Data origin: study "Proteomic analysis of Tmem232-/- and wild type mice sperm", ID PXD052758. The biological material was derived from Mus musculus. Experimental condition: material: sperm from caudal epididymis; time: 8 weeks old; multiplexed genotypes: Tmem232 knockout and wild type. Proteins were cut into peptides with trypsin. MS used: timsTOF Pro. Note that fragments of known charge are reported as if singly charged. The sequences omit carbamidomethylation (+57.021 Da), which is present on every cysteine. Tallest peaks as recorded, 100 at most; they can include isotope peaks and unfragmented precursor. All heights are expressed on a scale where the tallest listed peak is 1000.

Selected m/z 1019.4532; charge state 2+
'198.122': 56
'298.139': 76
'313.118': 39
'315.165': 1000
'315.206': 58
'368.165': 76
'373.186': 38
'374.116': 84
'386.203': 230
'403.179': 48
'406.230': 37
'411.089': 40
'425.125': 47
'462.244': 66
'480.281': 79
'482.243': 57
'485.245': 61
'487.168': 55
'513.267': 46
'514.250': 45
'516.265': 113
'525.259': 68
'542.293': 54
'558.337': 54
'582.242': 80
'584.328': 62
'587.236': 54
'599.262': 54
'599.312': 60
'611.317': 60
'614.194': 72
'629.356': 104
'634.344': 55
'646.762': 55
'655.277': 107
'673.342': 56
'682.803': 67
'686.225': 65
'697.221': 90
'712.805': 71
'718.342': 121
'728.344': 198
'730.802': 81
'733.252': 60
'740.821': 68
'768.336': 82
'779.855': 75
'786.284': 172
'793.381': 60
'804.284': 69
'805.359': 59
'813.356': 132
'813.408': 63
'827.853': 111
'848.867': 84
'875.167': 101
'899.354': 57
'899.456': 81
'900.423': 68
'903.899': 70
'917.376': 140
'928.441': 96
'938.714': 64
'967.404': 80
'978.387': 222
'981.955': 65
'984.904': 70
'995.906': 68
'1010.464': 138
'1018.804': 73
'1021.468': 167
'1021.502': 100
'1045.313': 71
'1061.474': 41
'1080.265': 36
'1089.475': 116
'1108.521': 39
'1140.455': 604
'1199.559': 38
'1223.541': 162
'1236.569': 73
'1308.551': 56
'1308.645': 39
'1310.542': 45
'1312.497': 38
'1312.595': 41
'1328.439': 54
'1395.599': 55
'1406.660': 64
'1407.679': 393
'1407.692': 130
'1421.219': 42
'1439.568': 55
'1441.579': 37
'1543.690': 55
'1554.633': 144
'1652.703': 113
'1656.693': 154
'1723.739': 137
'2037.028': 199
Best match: FCQEFQHYPAMGGVAPQA, leaning, 70%
Annotated peaks:
315.165 → y3
386.203 → y4
542.293 → y6
599.312 → y7
1140.455 → b8
1308.551 → b10
1439.568 → b11
1652.703 → b14
1723.739 → b15
298.139 → y3-NH3
525.259 → y6-NH3